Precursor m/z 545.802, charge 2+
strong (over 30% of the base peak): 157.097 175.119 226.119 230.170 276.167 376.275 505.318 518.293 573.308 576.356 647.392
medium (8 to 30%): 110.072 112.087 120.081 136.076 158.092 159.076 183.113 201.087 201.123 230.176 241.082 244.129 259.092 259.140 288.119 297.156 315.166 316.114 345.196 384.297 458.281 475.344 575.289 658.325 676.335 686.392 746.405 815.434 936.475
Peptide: [+229.1629]-DLDLETR
Certainty: 99%
Mods: a TMT 6/10/11-plex tag on the N-terminus; Elemental formula: C43[13C]4H80N11[15N]O17; Theoretical neutral mass: 1089.5869 Da; Matched intensity: 44%; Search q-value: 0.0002; Source protein: Tonsoku-like protein (TONSL, Q96HA7)
Ions assigned:
* 175.119 = y1
* 276.167 = y2
* 518.293 = y4
* 746.405 = y6
* 345.196 = b1
* 458.281 = b2
* 573.308 = b3
* 686.392 = b4
* 815.434 = b5
* 158.092 = y1-NH3
* 259.140 = y2-NH3
* 112.087 = imm(R-NH3)
* 230.170 = cleaved tag

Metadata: The origin of the sample is Homo sapiens. Sample conditions: run type: fraction series; material: cells; fraction: 1. The sample was digested using trypsin. Peptides were fragmented with HCD and the spectra were recorded on Q Exactive HF.